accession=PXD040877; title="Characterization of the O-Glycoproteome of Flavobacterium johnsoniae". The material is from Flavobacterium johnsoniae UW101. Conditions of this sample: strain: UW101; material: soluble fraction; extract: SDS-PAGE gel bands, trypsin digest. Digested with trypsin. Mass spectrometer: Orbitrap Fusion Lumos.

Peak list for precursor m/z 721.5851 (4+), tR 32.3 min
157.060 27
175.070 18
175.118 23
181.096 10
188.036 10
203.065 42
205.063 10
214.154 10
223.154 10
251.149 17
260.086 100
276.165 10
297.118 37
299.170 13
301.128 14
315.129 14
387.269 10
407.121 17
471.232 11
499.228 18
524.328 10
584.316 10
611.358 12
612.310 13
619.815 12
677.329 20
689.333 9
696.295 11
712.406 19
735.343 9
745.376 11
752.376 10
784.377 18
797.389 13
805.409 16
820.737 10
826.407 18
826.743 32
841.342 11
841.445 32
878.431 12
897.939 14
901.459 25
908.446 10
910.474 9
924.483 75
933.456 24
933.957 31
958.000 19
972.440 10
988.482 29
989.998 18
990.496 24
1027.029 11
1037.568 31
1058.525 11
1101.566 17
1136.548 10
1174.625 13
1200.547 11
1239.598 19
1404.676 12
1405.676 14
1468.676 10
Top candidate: SDGM(+15.99)PTYHLANIVDDHLM(+15.99)ETSHVIR (prob. 99%)
Modifications: oxidation on M4 and oxidation on M18 | Elemental formula: C122H191N35O42S2 | Calculated monoisotopic mass: 2882.3327 Da | Error: -7.4 ppm | Taxon: Flavobacterium johnsoniae | Neutral mass: 2882.311 Da
Interpreted peaks:
157.060 27 ?
175.070 18 a2
175.118 23 y1
181.096 10 ?
188.036 10 ?
203.065 42 b2
205.063 10 int(GM(+15.99))
214.154 10 ?
223.154 10 int(HL-CO)
251.149 17 int(HL)
260.086 100 b3
276.165 10 ?
297.118 37 ?
299.170 13 int(LAN)
301.128 14 int(YH)
315.129 14 ?
387.269 10 y3
407.121 17 b4
471.232 11 ?
499.228 18 int(PTYH)
524.328 10 y4
584.316 10 ?
611.358 12 y5
612.310 13 int(PTYHL)
619.815 12 y10^2
677.329 20 y11^2
689.333 9 ?
696.295 11 ?
712.406 19 y6
735.343 9 ?
745.376 11 ?
752.376 10 y13-CH4SO^2
784.377 18 y13^2
797.389 13 ?
805.409 16 ?
820.737 10 ?
826.407 18 y21^3
826.743 32 y21^3+i
841.342 11 b8-CH4SO
841.445 32 y7
878.431 12 ?
897.939 14 y15^2
901.459 25 y16-CH4SO^2
908.446 10 ?
910.474 9 ?
924.483 75 y8-CH4SO
933.456 24 y16^2
933.957 31 y16^2+i
958.000 19 y17-CH4SO^2
972.440 10 ?
988.482 29 y8
989.998 18 y17^2
990.496 24 y17^2+i
1027.029 11 ?
1037.568 31 y9-CH4SO
1058.525 11 y18^2
1101.566 17 y9
1136.548 10 ?
1174.625 13 y10-CH4SO
1200.547 11 ?
1239.598 19 ?
1404.676 12 y12-CH4SO
1405.676 14 y12-CH4SO+i
1468.676 10 y12